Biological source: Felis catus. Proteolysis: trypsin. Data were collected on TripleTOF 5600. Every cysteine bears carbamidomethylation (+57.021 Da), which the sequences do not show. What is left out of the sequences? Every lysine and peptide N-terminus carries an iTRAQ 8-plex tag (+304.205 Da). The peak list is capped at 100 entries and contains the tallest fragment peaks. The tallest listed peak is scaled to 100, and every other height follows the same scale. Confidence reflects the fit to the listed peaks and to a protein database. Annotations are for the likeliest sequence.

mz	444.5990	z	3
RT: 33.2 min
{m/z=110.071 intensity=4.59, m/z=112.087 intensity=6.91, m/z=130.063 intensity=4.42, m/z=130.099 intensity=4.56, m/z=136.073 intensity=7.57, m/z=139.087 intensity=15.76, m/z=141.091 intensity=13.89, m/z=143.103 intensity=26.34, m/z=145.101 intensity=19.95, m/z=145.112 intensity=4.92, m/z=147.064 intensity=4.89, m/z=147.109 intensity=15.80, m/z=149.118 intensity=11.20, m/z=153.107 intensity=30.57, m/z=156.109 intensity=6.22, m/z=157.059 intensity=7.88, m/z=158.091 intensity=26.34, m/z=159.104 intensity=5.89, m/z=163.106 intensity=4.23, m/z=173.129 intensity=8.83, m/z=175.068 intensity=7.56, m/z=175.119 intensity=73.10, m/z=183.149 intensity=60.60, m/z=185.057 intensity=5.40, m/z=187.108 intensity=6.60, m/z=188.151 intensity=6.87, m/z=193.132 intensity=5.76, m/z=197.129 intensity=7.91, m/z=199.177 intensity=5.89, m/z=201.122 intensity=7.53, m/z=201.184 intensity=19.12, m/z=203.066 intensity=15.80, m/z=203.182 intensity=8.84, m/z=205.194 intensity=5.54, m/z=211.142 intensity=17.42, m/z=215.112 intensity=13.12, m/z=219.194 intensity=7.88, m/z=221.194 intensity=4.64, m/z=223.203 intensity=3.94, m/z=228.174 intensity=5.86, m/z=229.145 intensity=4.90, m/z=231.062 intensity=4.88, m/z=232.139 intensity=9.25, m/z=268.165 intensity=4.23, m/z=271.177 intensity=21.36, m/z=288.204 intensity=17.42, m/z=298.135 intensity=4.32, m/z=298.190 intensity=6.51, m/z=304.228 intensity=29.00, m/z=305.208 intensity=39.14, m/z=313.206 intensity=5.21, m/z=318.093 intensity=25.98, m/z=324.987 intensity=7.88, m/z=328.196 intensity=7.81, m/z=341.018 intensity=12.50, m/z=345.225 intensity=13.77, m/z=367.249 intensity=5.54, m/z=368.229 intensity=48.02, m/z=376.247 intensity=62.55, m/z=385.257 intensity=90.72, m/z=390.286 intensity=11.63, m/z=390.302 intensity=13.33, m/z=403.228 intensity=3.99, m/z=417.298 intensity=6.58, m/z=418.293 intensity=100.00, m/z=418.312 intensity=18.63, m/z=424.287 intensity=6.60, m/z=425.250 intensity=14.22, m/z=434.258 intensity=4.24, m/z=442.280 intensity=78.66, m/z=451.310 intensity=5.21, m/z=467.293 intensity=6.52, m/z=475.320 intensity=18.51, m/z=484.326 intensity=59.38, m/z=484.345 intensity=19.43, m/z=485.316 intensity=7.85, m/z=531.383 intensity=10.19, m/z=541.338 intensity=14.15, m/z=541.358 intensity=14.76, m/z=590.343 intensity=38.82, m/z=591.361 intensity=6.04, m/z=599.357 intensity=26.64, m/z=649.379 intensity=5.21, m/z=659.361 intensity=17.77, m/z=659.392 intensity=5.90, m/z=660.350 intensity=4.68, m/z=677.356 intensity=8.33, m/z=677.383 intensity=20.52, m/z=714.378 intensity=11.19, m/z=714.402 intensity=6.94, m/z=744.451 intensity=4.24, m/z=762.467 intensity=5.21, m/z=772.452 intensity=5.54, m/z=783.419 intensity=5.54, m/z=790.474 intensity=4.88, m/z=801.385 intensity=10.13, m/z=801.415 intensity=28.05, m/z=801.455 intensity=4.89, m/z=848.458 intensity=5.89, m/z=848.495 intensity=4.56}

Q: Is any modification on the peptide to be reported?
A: No, there is none to report.

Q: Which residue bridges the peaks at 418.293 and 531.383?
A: Spacing 113.090 -> leucine or isoleucine (L/I), residue mass 113.084.

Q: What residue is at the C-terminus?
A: Arginine, R.

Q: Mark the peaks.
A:
y1 +R: 175.119
y2 +I: 288.204
y3 +P: 385.257
y3++: 193.132
y4 +V: 484.326
y5 +D: 599.357
y6 +D: 714.378
y7 +S: 801.415
b1 +I: 418.293
b2 +L: 531.383
b5 +SDD: 848.458
y1-NH3: 158.091
y2-NH3: 271.177
y3-H2O: 367.249
y3-NH3: 368.229
y4-NH3: 467.293
a1: 390.302
int SDD: 318.093
imm R-NH3: 112.087

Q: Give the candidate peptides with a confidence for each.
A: ILSDDVPIR
Confidence: 99%